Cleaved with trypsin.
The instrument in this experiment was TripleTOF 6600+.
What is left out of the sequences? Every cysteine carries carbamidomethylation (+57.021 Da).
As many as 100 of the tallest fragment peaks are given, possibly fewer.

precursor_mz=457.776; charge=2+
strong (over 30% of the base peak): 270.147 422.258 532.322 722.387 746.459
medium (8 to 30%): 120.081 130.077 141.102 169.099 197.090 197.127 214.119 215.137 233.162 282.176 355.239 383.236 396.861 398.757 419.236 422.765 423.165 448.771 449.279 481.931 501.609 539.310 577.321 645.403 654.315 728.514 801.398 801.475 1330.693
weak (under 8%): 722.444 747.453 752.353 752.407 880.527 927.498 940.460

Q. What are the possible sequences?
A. {"APTILFPR": "99%"}

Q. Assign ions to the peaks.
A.
| m/z | ion |
|---|---|
| 532.32 | y4 |
| 746.46 | y6 |
| 422.26 | y7^2 |
| 270.15 | b3 |
| 448.77 | p-H2O^2 |
| 645.40 | y5 |
| 419.24 | y3 |
| 141.10 | a2 |
| 169.10 | b2 |
| 197.13 | internal TI-H2O |
| 120.08 | immonium F |
| 215.14 | internal TI |
| 383.24 | b4 |

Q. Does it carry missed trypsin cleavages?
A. None were missed.

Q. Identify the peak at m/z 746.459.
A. That's y6 at m/z 746.459, in other words the last 6 residues (TILFPR), charge 1+.

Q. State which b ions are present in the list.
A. b2, b3 and b4.

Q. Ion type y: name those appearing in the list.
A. y3, y4, y5, y6 and y7.